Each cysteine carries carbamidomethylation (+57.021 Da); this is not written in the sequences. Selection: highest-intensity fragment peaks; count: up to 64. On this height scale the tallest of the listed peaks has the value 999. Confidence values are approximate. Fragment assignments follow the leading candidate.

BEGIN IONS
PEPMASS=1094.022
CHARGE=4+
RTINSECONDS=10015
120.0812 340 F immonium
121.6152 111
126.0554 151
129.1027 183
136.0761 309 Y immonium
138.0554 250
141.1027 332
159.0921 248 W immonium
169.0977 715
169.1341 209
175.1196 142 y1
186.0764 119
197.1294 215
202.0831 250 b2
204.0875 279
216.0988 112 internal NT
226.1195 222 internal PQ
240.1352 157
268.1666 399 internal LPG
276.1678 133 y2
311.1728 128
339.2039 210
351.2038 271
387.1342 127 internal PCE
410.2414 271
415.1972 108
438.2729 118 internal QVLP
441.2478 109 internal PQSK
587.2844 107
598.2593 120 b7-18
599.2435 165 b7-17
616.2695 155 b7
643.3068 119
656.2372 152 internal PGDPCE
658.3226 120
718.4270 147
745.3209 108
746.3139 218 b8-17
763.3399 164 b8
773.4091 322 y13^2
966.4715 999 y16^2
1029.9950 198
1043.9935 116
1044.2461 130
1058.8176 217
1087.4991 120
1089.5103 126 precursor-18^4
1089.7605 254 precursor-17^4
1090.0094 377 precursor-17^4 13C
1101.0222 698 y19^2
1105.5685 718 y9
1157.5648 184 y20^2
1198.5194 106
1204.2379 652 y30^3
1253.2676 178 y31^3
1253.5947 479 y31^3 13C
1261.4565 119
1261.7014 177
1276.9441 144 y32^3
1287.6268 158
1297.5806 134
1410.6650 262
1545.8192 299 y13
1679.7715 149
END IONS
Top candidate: SNTGGQAFPQCVFDHWQVLPGDPCEPQSKPYNVVQETR
How sure: 0.90
Modifications: only the fixed ones; Monoisotopic mass: 4372.0066 Da; Share of listed intensity explained: 59%

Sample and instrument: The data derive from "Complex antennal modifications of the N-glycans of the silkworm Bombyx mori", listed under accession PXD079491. The material is from Bombyx mori. Sample details: extract: HILIC glycopeptide enrichment, trypsin in-solution digest. Digestion was done with trypsin. Fragment spectra were generated by HCD and measured on Q Exactive HF.